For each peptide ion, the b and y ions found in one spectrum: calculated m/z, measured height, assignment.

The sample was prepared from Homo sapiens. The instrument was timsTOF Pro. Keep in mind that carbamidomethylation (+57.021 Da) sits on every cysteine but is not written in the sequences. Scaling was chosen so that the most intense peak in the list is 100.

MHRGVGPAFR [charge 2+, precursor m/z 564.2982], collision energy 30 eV
425.208|89.3 = b3
482.229|100.0 = b4
638.319|45.2 = b6
646.367|97.6 = y6
703.389|58.3 = y7
735.372|29.8 = b7
859.490|26.2 = y8

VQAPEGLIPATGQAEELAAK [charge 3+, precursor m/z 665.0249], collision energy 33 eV
228.134|63.3 = b2
396.224|10.1 = b4
430.230|64.2 = y8²⁺
593.309|89.9 = y12²⁺
649.851|19.3 = y13²⁺
731.393|51.4 = y7
883.470|100.0 = y18²⁺
1077.594|17.4 = b11
1411.779|28.4 = y14

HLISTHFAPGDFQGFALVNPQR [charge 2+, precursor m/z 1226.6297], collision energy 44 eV
514.273|100.0 = y4
726.426|77.3 = y6
836.441|47.2 = b7
907.478|64.2 = b8
1129.611|17.0 = y10
1276.680|37.7 = y11
1545.781|18.9 = y14
1616.818|39.6 = y15